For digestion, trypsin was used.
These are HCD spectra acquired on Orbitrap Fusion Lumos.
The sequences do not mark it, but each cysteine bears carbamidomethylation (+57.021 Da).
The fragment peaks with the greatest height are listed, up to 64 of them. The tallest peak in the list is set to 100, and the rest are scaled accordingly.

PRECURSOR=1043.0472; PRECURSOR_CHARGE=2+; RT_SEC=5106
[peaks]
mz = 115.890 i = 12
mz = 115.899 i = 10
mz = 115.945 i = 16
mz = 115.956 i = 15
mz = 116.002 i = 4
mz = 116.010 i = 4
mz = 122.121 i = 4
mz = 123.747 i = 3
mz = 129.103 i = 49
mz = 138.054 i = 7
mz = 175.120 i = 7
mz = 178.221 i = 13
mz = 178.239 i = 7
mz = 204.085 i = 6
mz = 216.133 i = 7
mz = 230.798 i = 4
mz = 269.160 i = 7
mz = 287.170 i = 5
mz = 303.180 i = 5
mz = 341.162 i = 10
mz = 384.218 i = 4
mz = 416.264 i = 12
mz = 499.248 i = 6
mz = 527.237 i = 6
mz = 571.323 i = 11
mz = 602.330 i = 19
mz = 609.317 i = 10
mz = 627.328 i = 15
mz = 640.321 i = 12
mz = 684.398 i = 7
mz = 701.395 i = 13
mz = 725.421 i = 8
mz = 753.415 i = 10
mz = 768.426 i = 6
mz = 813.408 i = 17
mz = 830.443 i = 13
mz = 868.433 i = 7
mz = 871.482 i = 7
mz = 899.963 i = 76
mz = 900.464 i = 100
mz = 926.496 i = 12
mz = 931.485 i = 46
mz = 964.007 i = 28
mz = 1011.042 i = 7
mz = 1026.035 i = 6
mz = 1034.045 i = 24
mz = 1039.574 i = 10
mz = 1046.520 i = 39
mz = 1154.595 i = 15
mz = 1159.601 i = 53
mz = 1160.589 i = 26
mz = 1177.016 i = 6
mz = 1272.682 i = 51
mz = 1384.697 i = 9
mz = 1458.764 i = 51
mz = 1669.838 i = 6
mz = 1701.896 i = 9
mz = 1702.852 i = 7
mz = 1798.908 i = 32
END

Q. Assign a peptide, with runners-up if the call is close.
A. {"ASKPGWWLLDTEVGEIQR": "very strong"}

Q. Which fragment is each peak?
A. y1+ = 175.120 | int SK = 216.133 | b3-H2O+ = 269.160 | b3+ = 287.170 | y2+ = 303.180 | int PGW = 341.162 | b4+ = 384.218 | y3+ = 416.264 | y5+ = 602.330 | b6-H2O+ = 609.317 | b6+ = 627.328 | y6+ = 701.395 | int PGWWLL = 753.415 | b7+ = 813.408 | y7+ = 830.443 | y15++ = 899.963 | y15++ iso1 = 900.464 | b8+ = 926.496 | y8+ = 931.485 | y16++ = 964.007 | precursor-H2O++ = 1034.045 | b9+ = 1039.574 | y9+ = 1046.520 | b10+ = 1154.595 | y10+ = 1159.601 | y11+ = 1272.682 | b12+ = 1384.697 | y12+ = 1458.764 | b15+ = 1669.838 | y15+ = 1798.908

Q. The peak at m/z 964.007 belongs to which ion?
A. m/z 964.007 is identified as y16++, representing the last 16 residues (KPGWWLLDTEVGEIQR), charge 2+.

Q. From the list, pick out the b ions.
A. b3, b4, b6, b7, b8, b9, b10, b12 and b15.

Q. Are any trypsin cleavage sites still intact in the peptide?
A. It has none.

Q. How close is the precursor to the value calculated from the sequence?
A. Calculation gives m/z 1043.0418, hence an error of +5.2 ppm.